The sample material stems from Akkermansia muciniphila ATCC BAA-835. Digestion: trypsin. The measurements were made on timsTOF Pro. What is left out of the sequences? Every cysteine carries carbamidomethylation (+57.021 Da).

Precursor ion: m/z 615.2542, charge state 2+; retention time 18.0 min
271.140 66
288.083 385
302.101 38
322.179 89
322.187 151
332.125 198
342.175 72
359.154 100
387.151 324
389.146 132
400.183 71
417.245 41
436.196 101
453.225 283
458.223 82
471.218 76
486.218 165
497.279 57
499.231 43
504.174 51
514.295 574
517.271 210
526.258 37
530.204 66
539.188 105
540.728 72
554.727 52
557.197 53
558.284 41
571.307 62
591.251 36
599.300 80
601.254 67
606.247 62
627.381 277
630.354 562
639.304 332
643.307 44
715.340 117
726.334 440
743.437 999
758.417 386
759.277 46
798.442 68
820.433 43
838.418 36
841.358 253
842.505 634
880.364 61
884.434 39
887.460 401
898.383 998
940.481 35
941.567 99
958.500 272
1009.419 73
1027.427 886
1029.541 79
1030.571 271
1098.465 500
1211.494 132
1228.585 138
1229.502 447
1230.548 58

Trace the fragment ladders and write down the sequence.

At charge 2+, a precursor m/z of 615.2542 gives a neutral mass of 1228.494 Da.

We read the y series from the C-terminus, starting from water plus a proton (19.018):
y2 322.187: +303.169 = a gap (could be F + R, in either order)
y3 453.225: +131.038 = M
y4 639.304: +186.079 = W
y5 726.334: +87.030 = S
y6 841.358: +115.024 = D
y7 898.383: +57.025 = G
y8 1027.427: +129.044 = E
y9 1098.465: +71.038 = A
Delta mass, final y ion to intact peptide (MH+): 131.04 = M

b series read N-terminus first; origin at a proton (1.007):
b(n) 332.125: +331.118 = residues left unassigned
b(n) 389.146: +57.021 = G
b(n) 504.174: +115.028 = D

From these steps alone: MAEGDSWM<303.169>.

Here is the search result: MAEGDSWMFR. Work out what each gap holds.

Gap 303.169 -> FR (303.170)
The peptide's calculated mass is 1228.501 Da.

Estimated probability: 0.99
Explained peaks:
y_7 898.38
y_8 1027.43
y_9 1098.47
precursor 1229.50
y_5 726.33
y_4 639.30
y_3 453.23
y_6 841.36
b_3 332.13
y_2 322.19
b_4 389.15
y_3-NH3 436.20
y_8-H2O 1009.42
y_9-H2O 2+ 540.73
precursor-H2O 2+ 606.25
y_7-H2O 880.36
b_5 504.17
b_7-H2O 759.28